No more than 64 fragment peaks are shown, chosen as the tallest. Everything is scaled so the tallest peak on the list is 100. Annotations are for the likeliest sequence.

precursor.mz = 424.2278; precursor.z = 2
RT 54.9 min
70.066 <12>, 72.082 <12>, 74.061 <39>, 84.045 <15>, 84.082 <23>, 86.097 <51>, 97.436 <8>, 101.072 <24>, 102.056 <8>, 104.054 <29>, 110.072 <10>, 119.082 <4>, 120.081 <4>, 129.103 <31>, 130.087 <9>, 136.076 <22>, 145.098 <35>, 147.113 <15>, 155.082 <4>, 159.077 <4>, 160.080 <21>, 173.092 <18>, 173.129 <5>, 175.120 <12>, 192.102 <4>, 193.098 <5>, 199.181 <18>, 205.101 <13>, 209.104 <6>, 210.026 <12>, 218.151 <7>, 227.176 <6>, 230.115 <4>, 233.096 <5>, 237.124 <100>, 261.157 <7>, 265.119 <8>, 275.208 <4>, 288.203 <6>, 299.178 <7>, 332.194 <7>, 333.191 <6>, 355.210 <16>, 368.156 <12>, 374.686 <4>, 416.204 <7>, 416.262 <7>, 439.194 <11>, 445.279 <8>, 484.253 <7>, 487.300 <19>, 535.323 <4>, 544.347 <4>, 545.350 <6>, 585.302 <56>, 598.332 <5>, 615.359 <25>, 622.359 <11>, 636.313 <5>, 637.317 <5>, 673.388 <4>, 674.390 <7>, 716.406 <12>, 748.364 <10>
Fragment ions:
74.061	imm T
84.045	imm Q-NH3
86.097	imm L/I
101.072	imm Q
104.054	imm M
175.120	y1+
205.101	a2+
233.096	b2+
288.203	y2+
416.262	y3+
487.300	y4+
598.332	y5-NH3+
615.359	y5+
716.406	y6+
Rank 1: MTQAQLR 99%
PTMs: none
Monoisotopic mass: 846.4382 Da
Error: +3.4 ppm
Bonds covered: 6 of 6
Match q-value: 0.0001
Protein match: Nuclear respiratory factor 1 (Nrf1, Q9WU00)
Position in protein: 200-206
Order taken from the database: none
Probable co-eluting peptide: TAEVLANK/2 at m/z 423.24, with y1+ 147.113, b2+ 173.092, y2+ 261.157, y3+ 332.194, y4+ 445.279, y5+ 544.347, y6+ 673.388

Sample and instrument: The sample derives from Mus musculus. Proteolysis was carried out with trypsin. Acquired on Q Exactive Plus with HCD.